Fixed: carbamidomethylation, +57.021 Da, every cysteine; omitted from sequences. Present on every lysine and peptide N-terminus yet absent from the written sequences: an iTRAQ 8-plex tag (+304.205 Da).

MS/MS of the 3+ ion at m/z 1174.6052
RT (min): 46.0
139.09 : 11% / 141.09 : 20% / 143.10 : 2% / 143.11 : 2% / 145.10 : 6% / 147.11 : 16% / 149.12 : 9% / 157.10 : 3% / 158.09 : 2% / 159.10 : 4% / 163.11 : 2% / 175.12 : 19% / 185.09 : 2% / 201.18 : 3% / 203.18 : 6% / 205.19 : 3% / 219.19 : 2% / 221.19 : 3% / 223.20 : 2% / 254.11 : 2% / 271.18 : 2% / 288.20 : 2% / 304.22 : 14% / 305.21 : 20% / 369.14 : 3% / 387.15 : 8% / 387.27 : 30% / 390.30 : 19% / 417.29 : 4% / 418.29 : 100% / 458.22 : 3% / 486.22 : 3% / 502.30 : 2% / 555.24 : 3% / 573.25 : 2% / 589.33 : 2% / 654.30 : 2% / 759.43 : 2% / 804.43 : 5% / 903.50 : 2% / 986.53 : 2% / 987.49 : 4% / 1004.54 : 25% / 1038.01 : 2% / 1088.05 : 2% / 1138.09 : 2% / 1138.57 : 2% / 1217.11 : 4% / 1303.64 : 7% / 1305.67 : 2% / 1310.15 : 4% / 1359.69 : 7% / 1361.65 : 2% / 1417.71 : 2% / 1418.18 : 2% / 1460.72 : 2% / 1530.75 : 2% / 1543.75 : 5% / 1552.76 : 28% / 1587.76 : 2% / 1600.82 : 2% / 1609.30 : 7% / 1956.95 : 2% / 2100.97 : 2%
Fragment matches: 175.12: y1 +R, 288.20: y2 +L, 387.27: y3 +V, 502.30: y4 +D, 589.33: y5 +S, 759.43: y7 +GI, 1004.54: y10 +SAS, 1303.64: y13 +PSD, 987.49: y19++, 1038.01: y20++ +T, 1138.09: y22++ +TV, 1217.11: y24++ +GT, 1310.15: y26++ +SV, 1359.69: y27++ +V, 1460.72: y29++ +SD, 1552.76: y31++ +PS, 418.29: b1 +L, 804.43: b5, 903.50: b6 +V, 158.09: y1-NH3, 271.18: y2-NH3, 986.53: y10-H2O, 1956.95: y19-NH3, 1543.75: y31-H2O++, 1609.30: b30-NH3++, 390.30: a1, 157.10: internal VG, 185.09: internal PS, 387.15: internal PSSD, 486.22: internal PSSDV, 573.25: internal PSSDVS
Assignment: LPSSDVSVGTTVTP[+15.9949]TGWGRPSDSASGISDVLR 0.45; alternatively LPSSDVSVGTTVTPTGW[+15.9949]GRPSDSASGISDVLR 0.25
Observed mass: 3520.794 Da

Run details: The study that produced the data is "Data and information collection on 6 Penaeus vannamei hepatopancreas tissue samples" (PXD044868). The sample was obtained from Penaeus vannamei. Recorded for this sample: material: hepatopancreas; treatment: white spot syndrome virus infection; time: 12 h post infection. Proteins were cut into peptides with trypsin. The data come from Q Exactive HF.